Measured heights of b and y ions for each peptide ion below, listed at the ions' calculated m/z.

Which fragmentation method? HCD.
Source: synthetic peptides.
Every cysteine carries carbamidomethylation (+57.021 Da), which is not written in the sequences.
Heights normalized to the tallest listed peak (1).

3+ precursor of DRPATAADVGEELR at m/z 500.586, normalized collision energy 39
-----
m/z=175.119 | abundance=0.292 | ann=y1
m/z=271.140 | abundance=0.009 | ann=b5^2
m/z=272.135 | abundance=0.115 | ann=b2
m/z=288.203 | abundance=0.321 | ann=y2
m/z=306.659 | abundance=0.021 | ann=b6^2
m/z=342.177 | abundance=0.025 | ann=b7^2
m/z=369.188 | abundance=0.010 | ann=b3
m/z=399.691 | abundance=0.004 | ann=b8^2
m/z=417.246 | abundance=0.171 | ann=y3
m/z=440.225 | abundance=0.071 | ann=b4
m/z=541.273 | abundance=0.176 | ann=b5
m/z=546.288 | abundance=0.131 | ann=y4
m/z=603.310 | abundance=1.000 | ann=y5
m/z=612.310 | abundance=0.384 | ann=b6
m/z=683.347 | abundance=0.190 | ann=b7
m/z=702.378 | abundance=0.214 | ann=y6
m/z=798.374 | abundance=0.653 | ann=b8
m/z=817.405 | abundance=0.135 | ann=y7
m/z=888.442 | abundance=0.031 | ann=y8
m/z=897.442 | abundance=0.007 | ann=b9
m/z=954.464 | abundance=0.008 | ann=b10
m/z=959.479 | abundance=0.006 | ann=y9
-----

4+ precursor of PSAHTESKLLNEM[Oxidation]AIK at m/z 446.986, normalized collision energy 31
-----
m/z=147.113 | abundance=1.000 | ann=y1
m/z=197.098 | abundance=0.225 | ann=b4^2
m/z=247.622 | abundance=0.082 | ann=b5^2
m/z=260.197 | abundance=0.231 | ann=y2
m/z=331.234 | abundance=0.146 | ann=y3
m/z=355.529 | abundance=0.069 | ann=b10^3
m/z=355.659 | abundance=0.081 | ann=b7^2
m/z=393.188 | abundance=0.260 | ann=b4
m/z=419.706 | abundance=0.101 | ann=b8^2
m/z=431.236 | abundance=0.439 | ann=y11^3
m/z=436.558 | abundance=0.175 | ann=b12^3
m/z=476.248 | abundance=0.242 | ann=b9^2
m/z=478.269 | abundance=0.203 | ann=y4
m/z=485.570 | abundance=0.159 | ann=b13^3
m/z=494.236 | abundance=0.092 | ann=b5
m/z=510.605 | abundance=0.252 | ann=y13^3
m/z=532.790 | abundance=0.142 | ann=b10^2
m/z=534.284 | abundance=0.111 | ann=y14^3
m/z=563.294 | abundance=0.768 | ann=y15^3
m/z=581.829 | abundance=0.196 | ann=y10^2
m/z=607.312 | abundance=0.289 | ann=y5
m/z=623.278 | abundance=0.105 | ann=b6
m/z=646.350 | abundance=0.192 | ann=y11^2
m/z=654.333 | abundance=0.177 | ann=b12^2
m/z=696.874 | abundance=0.222 | ann=y12^2
m/z=721.355 | abundance=0.469 | ann=y6
m/z=763.369 | abundance=0.166 | ann=b14^2
m/z=834.439 | abundance=0.161 | ann=y7
-----

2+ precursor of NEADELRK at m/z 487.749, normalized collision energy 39
-----
m/z=147.113 | abundance=0.143 | ann=y1
m/z=244.093 | abundance=0.394 | ann=b2
m/z=273.174 | abundance=0.028 | ann=y4^2
m/z=303.214 | abundance=0.130 | ann=y2
m/z=315.130 | abundance=0.075 | ann=b3
m/z=330.687 | abundance=0.076 | ann=y5^2
m/z=366.206 | abundance=0.115 | ann=y6^2
m/z=416.298 | abundance=0.478 | ann=y3
m/z=545.341 | abundance=0.505 | ann=y4
m/z=660.367 | abundance=0.621 | ann=y5
m/z=731.405 | abundance=1.000 | ann=y6
-----

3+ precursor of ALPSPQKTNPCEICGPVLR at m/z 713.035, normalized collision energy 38
-----
m/z=175.119 | abundance=0.285 | ann=y1
m/z=185.128 | abundance=0.124 | ann=b2
m/z=242.666 | abundance=0.021 | ann=y4^2
m/z=271.176 | abundance=0.061 | ann=y5^2
m/z=288.203 | abundance=0.070 | ann=y2
m/z=484.324 | abundance=0.181 | ann=y4
m/z=541.346 | abundance=0.506 | ann=y5
m/z=552.270 | abundance=0.094 | ann=y9^2
m/z=600.797 | abundance=0.128 | ann=y10^2
m/z=701.376 | abundance=1.000 | ann=y6
m/z=772.390 | abundance=0.150 | ann=y13^2
m/z=814.460 | abundance=0.501 | ann=y7
m/z=827.390 | abundance=0.025 | ann=b15^2
m/z=836.419 | abundance=0.026 | ann=y14^2
m/z=884.945 | abundance=0.181 | ann=y15^2
m/z=928.461 | abundance=0.094 | ann=y16^2
m/z=943.503 | abundance=0.415 | ann=y8
m/z=1103.534 | abundance=0.212 | ann=y9
m/z=1200.586 | abundance=0.814 | ann=y10
m/z=1314.629 | abundance=0.207 | ann=y11
m/z=1415.677 | abundance=0.284 | ann=y12
-----

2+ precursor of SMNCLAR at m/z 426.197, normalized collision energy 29
-----
m/z=175.119 | abundance=0.206 | ann=y1
m/z=219.080 | abundance=0.096 | ann=b2
m/z=246.156 | abundance=0.145 | ann=y2
m/z=260.139 | abundance=0.008 | ann=y4^2
m/z=317.160 | abundance=0.013 | ann=y5^2
m/z=359.240 | abundance=0.106 | ann=y3
m/z=519.271 | abundance=0.252 | ann=y4
m/z=633.314 | abundance=1.000 | ann=y5
m/z=764.354 | abundance=0.030 | ann=y6
-----

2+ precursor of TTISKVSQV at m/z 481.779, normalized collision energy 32
-----
m/z=118.086 | abundance=0.238 | ann=y1
m/z=203.103 | abundance=0.853 | ann=b2
m/z=246.145 | abundance=0.101 | ann=y2
m/z=333.177 | abundance=0.091 | ann=y3
m/z=359.211 | abundance=0.033 | ann=b7^2
m/z=380.732 | abundance=0.033 | ann=y7^2
m/z=403.219 | abundance=0.034 | ann=b4
m/z=432.245 | abundance=0.096 | ann=y4
m/z=560.340 | abundance=0.230 | ann=y5
m/z=647.372 | abundance=1.000 | ann=y6
m/z=717.414 | abundance=0.060 | ann=b7
m/z=760.456 | abundance=0.889 | ann=y7
m/z=845.473 | abundance=0.078 | ann=b8
m/z=861.504 | abundance=0.065 | ann=y8
-----

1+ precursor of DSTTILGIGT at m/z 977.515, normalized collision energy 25
-----
m/z=177.087 | abundance=0.011 | ann=y2
m/z=203.066 | abundance=0.006 | ann=b2
m/z=290.171 | abundance=0.024 | ann=y3
m/z=304.114 | abundance=0.009 | ann=b3
m/z=347.193 | abundance=0.029 | ann=y4
m/z=405.162 | abundance=0.161 | ann=b4
m/z=460.277 | abundance=0.409 | ann=y5
m/z=518.246 | abundance=0.526 | ann=b5
m/z=573.361 | abundance=0.072 | ann=y6
m/z=631.330 | abundance=0.406 | ann=b6
m/z=674.408 | abundance=0.019 | ann=y7
m/z=688.351 | abundance=1.000 | ann=b7
m/z=775.456 | abundance=0.004 | ann=y8
m/z=801.435 | abundance=0.453 | ann=b8
m/z=858.457 | abundance=0.098 | ann=b9
-----

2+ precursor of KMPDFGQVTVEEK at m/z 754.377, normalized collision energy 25
-----
m/z=147.113 | abundance=0.021 | ann=y1
m/z=260.143 | abundance=0.233 | ann=b2
m/z=276.155 | abundance=0.098 | ann=y2
m/z=405.198 | abundance=0.066 | ann=y3
m/z=472.222 | abundance=0.050 | ann=b4
m/z=504.266 | abundance=0.037 | ann=y4
m/z=605.314 | abundance=0.076 | ann=y5
m/z=624.809 | abundance=1.000 | ann=y11^2
m/z=681.324 | abundance=0.013 | ann=b12^2
m/z=690.329 | abundance=0.361 | ann=y12^2
m/z=704.383 | abundance=0.018 | ann=y6
m/z=889.463 | abundance=0.092 | ann=y8
m/z=903.439 | abundance=0.023 | ann=b8
m/z=1004.487 | abundance=0.014 | ann=b9
m/z=1036.531 | abundance=0.166 | ann=y9
m/z=1103.555 | abundance=0.057 | ann=b10
m/z=1151.558 | abundance=0.052 | ann=y10
m/z=1232.598 | abundance=0.087 | ann=b11
m/z=1248.611 | abundance=0.883 | ann=y11
m/z=1361.641 | abundance=0.039 | ann=b12
m/z=1379.651 | abundance=0.090 | ann=y12
-----

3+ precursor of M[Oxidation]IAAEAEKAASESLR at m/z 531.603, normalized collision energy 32
-----
m/z=175.119 | abundance=0.065 | ann=y1
m/z=261.127 | abundance=0.150 | ann=b2
m/z=288.203 | abundance=0.015 | ann=y2
m/z=296.158 | abundance=0.008 | ann=y5^2
m/z=332.164 | abundance=0.137 | ann=b3
m/z=367.196 | abundance=0.009 | ann=y7^2
m/z=375.235 | abundance=0.085 | ann=y3
m/z=403.201 | abundance=0.014 | ann=b4
m/z=431.243 | abundance=0.110 | ann=y8^2
m/z=466.231 | abundance=0.036 | ann=b9^2
m/z=495.764 | abundance=0.040 | ann=y9^2
m/z=504.278 | abundance=0.092 | ann=y4
m/z=531.283 | abundance=0.360 | ann=y10^2
m/z=591.310 | abundance=0.250 | ann=y5
m/z=595.804 | abundance=0.159 | ann=y11^2
m/z=603.281 | abundance=0.014 | ann=b6
m/z=631.323 | abundance=0.327 | ann=y12^2
m/z=662.347 | abundance=0.370 | ann=y6
m/z=666.841 | abundance=1.000 | ann=y13^2
m/z=723.383 | abundance=0.129 | ann=y14^2
m/z=732.323 | abundance=0.011 | ann=b7
m/z=733.384 | abundance=0.480 | ann=y7
m/z=861.479 | abundance=0.128 | ann=y8
m/z=931.455 | abundance=0.005 | ann=b9
m/z=990.521 | abundance=0.060 | ann=y9
m/z=1061.559 | abundance=0.043 | ann=y10
m/z=1190.601 | abundance=0.014 | ann=y11
-----

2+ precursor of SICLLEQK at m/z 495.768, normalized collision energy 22
-----
m/z=147.113 | abundance=0.078 | ann=y1
m/z=201.123 | abundance=0.367 | ann=b2
m/z=275.171 | abundance=0.044 | ann=y2
m/z=361.154 | abundance=0.119 | ann=b3
m/z=395.710 | abundance=0.424 | ann=y6^2
m/z=404.214 | abundance=0.091 | ann=y3
m/z=452.252 | abundance=0.039 | ann=y7^2
m/z=474.238 | abundance=0.048 | ann=b4
m/z=517.298 | abundance=0.141 | ann=y4
m/z=587.322 | abundance=0.038 | ann=b5
m/z=630.382 | abundance=0.210 | ann=y5
m/z=716.365 | abundance=0.010 | ann=b6
m/z=790.413 | abundance=1.000 | ann=y6
m/z=903.497 | abundance=0.010 | ann=y7
-----

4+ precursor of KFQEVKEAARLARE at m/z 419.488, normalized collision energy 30
-----
m/z=148.060 | abundance=0.013 | ann=y1
m/z=244.645 | abundance=0.005 | ann=y4^2
m/z=267.140 | abundance=0.006 | ann=b4^2
m/z=276.171 | abundance=0.021 | ann=b2
m/z=304.162 | abundance=0.006 | ann=y2
m/z=322.696 | abundance=0.009 | ann=y5^2
m/z=348.537 | abundance=0.086 | ann=y9^3
m/z=358.214 | abundance=0.022 | ann=y6^2
m/z=375.199 | abundance=0.029 | ann=y3
m/z=381.560 | abundance=0.419 | ann=y10^3
m/z=393.733 | abundance=0.343 | ann=y7^2
m/z=396.556 | abundance=0.007 | ann=b10^3
m/z=404.229 | abundance=0.037 | ann=b3
m/z=424.574 | abundance=0.019 | ann=y11^3
m/z=445.243 | abundance=0.008 | ann=b7^2
m/z=458.254 | abundance=0.947 | ann=y8^2
m/z=467.260 | abundance=0.146 | ann=y12^3
m/z=516.280 | abundance=1.000 | ann=b9^2
m/z=516.283 | abundance=1.000 | ann=y13^3
m/z=522.301 | abundance=0.707 | ann=y9^2
m/z=533.272 | abundance=0.096 | ann=b4
m/z=571.836 | abundance=0.212 | ann=y10^2
m/z=632.340 | abundance=0.026 | ann=b5
m/z=636.357 | abundance=0.422 | ann=y11^2
m/z=700.386 | abundance=0.065 | ann=y12^2
-----

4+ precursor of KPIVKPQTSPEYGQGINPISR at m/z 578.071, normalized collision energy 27
-----
m/z=175.119 | abundance=0.033 | ann=y1
m/z=226.155 | abundance=0.020 | ann=b2
m/z=236.648 | abundance=0.185 | ann=y4^2
m/z=262.151 | abundance=0.046 | ann=y2
m/z=293.669 | abundance=0.124 | ann=y5^2
m/z=339.239 | abundance=0.028 | ann=b3
m/z=350.211 | abundance=0.024 | ann=y6^2
m/z=375.235 | abundance=0.032 | ann=y3
m/z=378.722 | abundance=0.026 | ann=y7^2
m/z=438.307 | abundance=0.111 | ann=b4
m/z=442.751 | abundance=0.048 | ann=y8^2
m/z=456.922 | abundance=0.024 | ann=b12^3
m/z=471.262 | abundance=0.033 | ann=y9^2
m/z=472.288 | abundance=0.792 | ann=y4
m/z=475.929 | abundance=0.132 | ann=b13^3
m/z=490.300 | abundance=0.043 | ann=b9^2
m/z=518.616 | abundance=0.039 | ann=b14^3
m/z=537.623 | abundance=0.357 | ann=b15^3
m/z=552.793 | abundance=0.018 | ann=y10^2
m/z=586.331 | abundance=1.000 | ann=y5
m/z=603.348 | abundance=0.662 | ann=b11^2
m/z=665.841 | abundance=0.015 | ann=y12^2
m/z=684.880 | abundance=0.371 | ann=b12^2
m/z=699.415 | abundance=0.130 | ann=y6
m/z=713.390 | abundance=0.266 | ann=b13^2
m/z=756.436 | abundance=0.403 | ann=y7
m/z=777.420 | abundance=0.187 | ann=b14^2
m/z=805.930 | abundance=0.802 | ann=b15^2
m/z=862.473 | abundance=0.087 | ann=b16^2
m/z=884.495 | abundance=0.032 | ann=y8
m/z=919.494 | abundance=0.061 | ann=b17^2
m/z=941.516 | abundance=0.032 | ann=y9
-----

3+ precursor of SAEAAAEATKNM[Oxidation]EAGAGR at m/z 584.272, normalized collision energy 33
-----
m/z=159.076 | abundance=1.000 | ann=b2
m/z=175.119 | abundance=0.061 | ann=y1
m/z=232.140 | abundance=0.086 | ann=y2
m/z=288.119 | abundance=0.702 | ann=b3
m/z=303.178 | abundance=0.048 | ann=y3
m/z=359.156 | abundance=0.353 | ann=b4
m/z=360.199 | abundance=0.311 | ann=y4
m/z=411.182 | abundance=0.011 | ann=y8^2
m/z=430.193 | abundance=0.161 | ann=b5
m/z=431.236 | abundance=0.410 | ann=y5
m/z=475.230 | abundance=0.271 | ann=y9^2
m/z=501.230 | abundance=0.066 | ann=b6
m/z=522.751 | abundance=0.011 | ann=b11^2
m/z=525.753 | abundance=0.388 | ann=y10^2
m/z=560.279 | abundance=0.263 | ann=y6
m/z=561.272 | abundance=0.694 | ann=y11^2
m/z=625.793 | abundance=0.513 | ann=y12^2
m/z=661.312 | abundance=0.929 | ann=y13^2
m/z=696.830 | abundance=0.831 | ann=y14^2
m/z=707.314 | abundance=0.153 | ann=y7
m/z=732.349 | abundance=0.545 | ann=y15^2
m/z=788.849 | abundance=0.040 | ann=b17^2
m/z=796.870 | abundance=0.331 | ann=y16^2
m/z=821.357 | abundance=0.542 | ann=y8
m/z=832.389 | abundance=0.012 | ann=y17^2
m/z=949.452 | abundance=0.171 | ann=y9
m/z=1050.500 | abundance=0.155 | ann=y10
m/z=1121.537 | abundance=0.095 | ann=y11
m/z=1250.579 | abundance=0.028 | ann=y12
m/z=1321.616 | abundance=0.012 | ann=y13
-----